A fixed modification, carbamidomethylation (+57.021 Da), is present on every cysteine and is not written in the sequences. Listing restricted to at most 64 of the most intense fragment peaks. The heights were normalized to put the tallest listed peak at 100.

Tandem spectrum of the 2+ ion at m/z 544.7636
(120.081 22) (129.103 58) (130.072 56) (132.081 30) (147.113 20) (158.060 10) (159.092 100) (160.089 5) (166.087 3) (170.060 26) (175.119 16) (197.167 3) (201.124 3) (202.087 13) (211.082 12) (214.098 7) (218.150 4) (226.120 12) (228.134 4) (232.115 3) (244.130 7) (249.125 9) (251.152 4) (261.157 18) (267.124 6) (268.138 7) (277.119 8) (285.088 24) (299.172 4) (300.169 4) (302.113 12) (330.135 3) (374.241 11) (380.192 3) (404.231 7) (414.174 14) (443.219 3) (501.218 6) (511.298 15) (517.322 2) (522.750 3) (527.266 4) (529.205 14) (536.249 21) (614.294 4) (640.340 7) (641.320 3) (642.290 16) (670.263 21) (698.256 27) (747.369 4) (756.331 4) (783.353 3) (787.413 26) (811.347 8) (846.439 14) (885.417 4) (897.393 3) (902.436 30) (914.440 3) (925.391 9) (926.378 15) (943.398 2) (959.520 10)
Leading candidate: WDFEHLNK (very strong)
Calculated monoisotopic mass: 1087.5087 Da
Mass error: +3.6 ppm
Bonds covered: 7 of 7
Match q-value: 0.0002
Neutral mass: 1087.513 Da
Stretches of unproven order: none
Annotated peaks:
(120.081 22)(imm F) (129.103 58)(y1-H2O) (130.072 56)(unassigned) (132.081 30)(unassigned) (147.113 20)(y1) (158.060 10)(unassigned) (159.092 100)(imm W) (160.089 5)(unassigned) (166.087 3)(unassigned) (170.060 26)(unassigned) (175.119 16)(unassigned) (197.167 3)(unassigned) (201.124 3)(unassigned) (202.087 13)(unassigned) (211.082 12)(unassigned) (214.098 7)(unassigned) (218.150 4)(unassigned) (226.120 12)(unassigned) (228.134 4)(unassigned) (232.115 3)(unassigned) (244.130 7)(y2-NH3) (249.125 9)(unassigned) (251.152 4)(unassigned) (261.157 18)(y2) (267.124 6)(unassigned) (268.138 7)(unassigned) (277.119 8)(unassigned) (285.088 24)(unassigned) (299.172 4)(unassigned) (300.169 4)(unassigned) (302.113 12)(b2) (330.135 3)(unassigned) (374.241 11)(y3) (380.192 3)(int EHL) (404.231 7)(unassigned) (414.174 14)(int FEH) (443.219 3)(unassigned) (501.218 6)(unassigned) (511.298 15)(y4) (517.322 2)(unassigned) (522.750 3)(unassigned) (527.266 4)(int FEHL) (529.205 14)(int DFEH) (536.249 21)(prec-NH3++) (614.294 4)(unassigned) (640.340 7)(y5) (641.320 3)(unassigned) (642.290 16)(unassigned) (670.263 21)(unassigned) (698.256 27)(unassigned) (747.369 4)(unassigned) (756.331 4)(unassigned) (783.353 3)(unassigned) (787.413 26)(y6) (811.347 8)(unassigned) (846.439 14)(unassigned) (885.417 4)(y7-NH3) (897.393 3)(unassigned) (902.436 30)(y7) (914.440 3)(unassigned) (925.391 9)(b7-NH3) (926.378 15)(unassigned) (943.398 2)(unassigned) (959.520 10)(unassigned)

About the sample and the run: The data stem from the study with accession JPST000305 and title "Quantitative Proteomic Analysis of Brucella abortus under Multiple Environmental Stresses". Taxonomy: Brucella abortus. Recorded for this sample: strain: 104-M; material: cells. Protein cleavage by trypsin. Instrument = Q Exactive.